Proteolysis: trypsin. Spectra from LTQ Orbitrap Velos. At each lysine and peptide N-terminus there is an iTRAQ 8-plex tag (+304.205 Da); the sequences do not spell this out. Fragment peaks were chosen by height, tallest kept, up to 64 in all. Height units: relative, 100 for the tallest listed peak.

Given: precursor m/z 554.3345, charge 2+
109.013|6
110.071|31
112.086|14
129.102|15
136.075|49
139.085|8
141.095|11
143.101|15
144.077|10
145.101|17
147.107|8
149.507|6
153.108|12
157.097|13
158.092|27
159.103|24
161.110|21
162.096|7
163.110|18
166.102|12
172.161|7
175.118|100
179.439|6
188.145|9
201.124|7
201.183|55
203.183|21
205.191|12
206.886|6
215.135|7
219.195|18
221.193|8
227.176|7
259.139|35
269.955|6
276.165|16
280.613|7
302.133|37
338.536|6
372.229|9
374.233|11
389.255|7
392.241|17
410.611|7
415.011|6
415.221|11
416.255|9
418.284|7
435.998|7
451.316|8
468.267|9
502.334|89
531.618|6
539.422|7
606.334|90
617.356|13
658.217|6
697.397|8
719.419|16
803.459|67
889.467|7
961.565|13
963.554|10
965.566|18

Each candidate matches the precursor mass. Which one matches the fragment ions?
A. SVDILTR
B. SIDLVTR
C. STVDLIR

Select A (SVDILTR). Matched b and y fragment ions: 8 for A, 3 for B and 2 for C.

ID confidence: firm
Peaks accounted for: 175.118 y1, 276.165 y2, 389.255 y3, 502.334 y4, 617.356 y5, 392.241 b1, 606.334 b3, 719.419 b4, 158.092 y1-NH3, 259.139 y2-NH3, 372.229 y3-NH3, 112.086 imm. R-NH3